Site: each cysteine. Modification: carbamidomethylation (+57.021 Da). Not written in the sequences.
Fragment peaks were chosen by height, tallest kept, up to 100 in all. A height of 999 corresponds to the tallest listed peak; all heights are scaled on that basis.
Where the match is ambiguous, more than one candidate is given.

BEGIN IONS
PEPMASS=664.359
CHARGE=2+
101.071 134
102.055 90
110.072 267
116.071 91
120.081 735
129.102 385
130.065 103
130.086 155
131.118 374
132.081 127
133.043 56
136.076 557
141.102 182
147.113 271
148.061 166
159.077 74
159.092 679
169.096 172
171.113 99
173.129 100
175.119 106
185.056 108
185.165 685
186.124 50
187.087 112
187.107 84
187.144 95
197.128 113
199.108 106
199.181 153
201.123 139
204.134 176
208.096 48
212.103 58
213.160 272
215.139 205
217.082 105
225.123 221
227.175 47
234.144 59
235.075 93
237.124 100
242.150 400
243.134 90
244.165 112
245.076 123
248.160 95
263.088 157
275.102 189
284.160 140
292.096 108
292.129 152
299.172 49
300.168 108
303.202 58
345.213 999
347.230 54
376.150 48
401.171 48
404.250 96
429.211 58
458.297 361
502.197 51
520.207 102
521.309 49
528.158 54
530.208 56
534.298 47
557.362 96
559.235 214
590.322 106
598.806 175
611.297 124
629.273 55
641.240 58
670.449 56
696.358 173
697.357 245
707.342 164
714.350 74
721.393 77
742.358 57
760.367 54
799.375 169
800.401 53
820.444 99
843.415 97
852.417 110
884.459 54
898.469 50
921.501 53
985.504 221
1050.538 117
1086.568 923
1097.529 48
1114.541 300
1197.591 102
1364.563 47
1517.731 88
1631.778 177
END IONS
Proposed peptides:
1) LQGDDELVLPTK (99%)
PTMs: none | Chemical formula: C58H98N14O21 | Matched intensity: 29% | Bond coverage: 8 of 11 | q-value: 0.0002 | Protein: SPX domain-containing protein (SMACR_02299, A0A8S8ZVU0) | Protein positions: 354-365 | Measured neutral mass: 1326.703 Da
Fragment annotation:
* 345.21 = y3
* 1086.57 = y10
* 242.15 = b2
* 129.10 = y1-H2O
* 458.30 = y4
* 147.11 = y1
* 225.12 = b2-NH3
* 598.81 = y11-H2O++
* 130.09 = y1-NH3
* 101.07 = Q immonium
* 852.42 = b8-H2O
* 1197.59 = y11-NH3
* 557.36 = y5
* 248.16 = y2
* 102.06 = E immonium
* 641.24 = b6-NH3
* 670.45 = y6
* 299.17 = b3

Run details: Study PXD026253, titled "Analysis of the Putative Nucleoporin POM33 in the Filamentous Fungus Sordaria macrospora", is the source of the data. Sample organism: Sordaria macrospora. Recorded for this sample: material: mycelium; medium: biomalt maize medium (BMM), liquid; time: 3 days growth; extract: anti-TagRFP-T pulldown, in-gel tryptic digest. The digest was prepared with trypsin. What were the spectra measured on? Q Exactive HF. Note that fragments of known charge are reported as if singly charged.